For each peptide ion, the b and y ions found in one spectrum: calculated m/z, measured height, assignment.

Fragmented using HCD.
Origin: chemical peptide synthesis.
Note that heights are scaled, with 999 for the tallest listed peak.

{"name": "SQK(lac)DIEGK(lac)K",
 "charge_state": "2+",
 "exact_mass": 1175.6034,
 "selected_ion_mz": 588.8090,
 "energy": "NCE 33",
 "mz": [147.11,216.10,347.23,387.19,404.25,416.21,481.26,531.24,533.29,545.29,644.32,646.38,761.40,773.37,961.52,1030.51,1089.58],
 "rel_int": [225,424,130,73,456,167,74,85,361,27,16,353,771,9,999,9,6],
 "ion": ["y1","b2","y2","b6^2+","y3","b3","y7^2+","b4","y4","y8^2+","b5","y5","y6","b6","y7","b8","y8"]}

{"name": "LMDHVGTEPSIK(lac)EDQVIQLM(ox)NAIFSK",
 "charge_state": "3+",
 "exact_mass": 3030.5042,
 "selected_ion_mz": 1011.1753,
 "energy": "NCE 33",
 "mz": [147.11,234.14,381.21,596.29,826.41,826.42,883.40,939.50,1067.56,1380.68],
 "rel_int": [652,399,779,264,450,450,999,345,357,410],
 "ion": ["y1","y2","y3","b5","y7","y14^2+","b8","y8","y9","b12"]}

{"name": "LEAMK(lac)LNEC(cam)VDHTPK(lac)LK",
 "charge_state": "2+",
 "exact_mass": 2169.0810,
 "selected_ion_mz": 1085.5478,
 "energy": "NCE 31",
 "mz": [147.11,243.13,260.20,314.17,445.21,460.31,557.37,645.33,658.41,758.41,795.47,855.89,910.50,964.48,1001.50,1009.57,1161.53,1375.62],
 "rel_int": [164,503,160,470,122,16,999,189,193,90,214,109,212,93,104,130,13,54],
 "ion": ["y1","b2","y2","b3","b4","y3","y4","b5","y5","b6","y6","b14^2+","y7","y15^2+","b8","y8","b9","b11"]}

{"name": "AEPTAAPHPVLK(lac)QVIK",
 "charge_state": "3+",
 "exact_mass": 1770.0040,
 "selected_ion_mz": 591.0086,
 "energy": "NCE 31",
 "mz": [147.11,201.09,244.17,260.20,298.14,359.27,399.19,470.22,486.25,487.32,498.83,567.36,615.88,638.31,642.85,651.40,686.92,737.44,756.41,785.97,800.52,850.49,899.59,996.65,1133.70,1230.76,1372.83],
 "rel_int": [569,767,125,188,13,65,25,31,4,79,592,143,428,83,13,149,768,999,14,871,203,165,117,803,21,218,36],
 "ion": ["y1","b2","y4^2+","y2","b3","y3","b4","b5","b10^2+","y4","y8^2+","y9^2+","y10^2+","b7","b12^2+","y11^2+","y12^2+","y13^2+","b14^2+","y14^2+","y6","y15^2+","y7","y8","y9","y10","y12"]}

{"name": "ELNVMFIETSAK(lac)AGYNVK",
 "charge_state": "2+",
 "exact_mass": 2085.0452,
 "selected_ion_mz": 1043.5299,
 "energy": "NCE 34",
 "mz": [147.11,243.13,357.18,360.22,456.25,580.31,651.35,922.50,1009.53,1110.58,1239.62,1352.71,1499.77,1630.81],
 "rel_int": [370,480,999,306,388,470,366,450,285,311,447,427,428,216],
 "ion": ["y1","b2","b3","y3","b4","y5","y6","y8","y9","y10","y11","y12","y13","y14"]}

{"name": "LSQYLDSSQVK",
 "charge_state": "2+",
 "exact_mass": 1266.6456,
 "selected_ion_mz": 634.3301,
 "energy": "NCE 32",
 "mz": [147.11,201.12,246.18,329.18,374.24,461.27,492.25,534.27,548.30,577.79,605.33,663.33,776.41,807.39,939.48,1067.54,1154.57],
 "rel_int": [535,999,308,150,15,26,43,19,75,20,13,188,196,11,203,7,61],
 "ion": ["y1","b2","y2","b3","y3","y4","b4","y9^2+","y5","y10^2+","b5","y6","y7","b7","y8","y9","y10"]}

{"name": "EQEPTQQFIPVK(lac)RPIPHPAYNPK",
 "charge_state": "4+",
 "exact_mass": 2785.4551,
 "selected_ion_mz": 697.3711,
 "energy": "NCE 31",
 "mz": [147.11,244.17,258.11,345.18,358.21,462.24,497.28,521.27,530.30,562.65,585.25,592.31,600.35,645.36,649.37,689.36,692.06,768.43,794.95,800.78,810.43,826.42,827.43,841.37,843.48,886.48,900.02,923.47,973.55,981.03,988.44,1037.58,1101.61,1133.60,1133.61,1152.14,1489.83,1588.90],
 "rel_int": [14,165,209,206,62,11,17,43,37,245,15,39,101,12,56,209,7,95,29,175,2,9,17,6,999,19,253,80,314,8,18,61,51,14,14,38,3,7],
 "ion": ["y1","y2","b2","y6^2+","y3","y8^2+","y12^3+","y4","y13^3+","y14^3+","b5","y5","y15^3+","y11^2+","y16^3+","y6","y17^3+","y19^3+","y13^2+","y20^3+","b20^3+","y7","b13^2+","b7","y14^2+","y22^3+","y15^2+","y8","y16^2+","b16^2+","b8","y17^2+","y18^2+","b19^2+","y10","y19^2+","y12","y13"]}

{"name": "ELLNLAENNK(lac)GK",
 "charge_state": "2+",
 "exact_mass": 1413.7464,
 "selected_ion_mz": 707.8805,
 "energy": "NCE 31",
 "mz": [147.11,204.13,243.13,356.22,381.19,404.25,470.26,473.25,518.29,583.34,632.34,654.38,761.38,783.42,832.42,945.50,1059.54,1172.63,1211.63],
 "rel_int": [593,177,977,239,125,217,357,36,288,226,418,25,694,38,999,500,571,266,18],
 "ion": ["y1","y2","b2","b3","y6^2+","y3","b4","y8^2+","y4","b5","y5","b6","y6","b7","y7","y8","y9","y10","b10"]}

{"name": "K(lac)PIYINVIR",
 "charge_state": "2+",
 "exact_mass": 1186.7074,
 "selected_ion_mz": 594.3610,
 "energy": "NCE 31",
 "mz": [175.12,288.20,298.18,344.21,387.27,411.26,494.30,501.31,574.32,614.40,777.46,890.55,987.60,1013.60],
 "rel_int": [999,32,263,48,30,520,195,113,27,279,673,304,552,6],
 "ion": ["y1","y2","b2","b5^2+","y3","b3","y8^2+","y4","b4","y5","y6","y7","y8","b8"]}

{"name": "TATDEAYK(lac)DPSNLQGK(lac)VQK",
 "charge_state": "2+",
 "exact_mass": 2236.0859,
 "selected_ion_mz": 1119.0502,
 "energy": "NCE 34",
 "mz": [173.09,275.17,374.24,574.36,631.38,759.44,872.52,986.56,1073.59,1170.65,1285.67,1485.79],
 "rel_int": [159,96,105,80,421,146,105,94,105,999,399,122],
 "ion": ["b2","y2","y3","y4","y5","y6","y7","y8","y9","y10","y11","y12"]}

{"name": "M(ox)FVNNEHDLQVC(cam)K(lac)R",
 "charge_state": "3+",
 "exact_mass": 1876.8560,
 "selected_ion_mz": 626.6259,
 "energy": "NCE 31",
 "mz": [175.12,295.11,317.67,375.24,381.70,394.18,438.24,502.20,535.27,628.81,742.85,751.31,852.38,865.92,888.37,1003.39,1244.54],
 "rel_int": [999,845,32,201,16,447,77,200,32,209,68,33,26,113,10,10,20],
 "ion": ["y1","b2","y4^2+","y2","y5^2+","b3","y6^2+","b8^2+","y3","y9^2+","y11^2+","b6","b13^2+","y13^2+","b7","b8","b10"]}

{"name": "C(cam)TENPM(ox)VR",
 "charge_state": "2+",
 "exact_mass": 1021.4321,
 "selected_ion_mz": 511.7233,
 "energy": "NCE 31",
 "mz": [175.12,259.64,274.19,316.66,431.71,518.28,632.32,761.36,862.41],
 "rel_int": [743,130,93,33,6,999,510,633,198],
 "ion": ["y1","y4^2+","y2","y5^2+","y7^2+","y4","y5","y6","y7"]}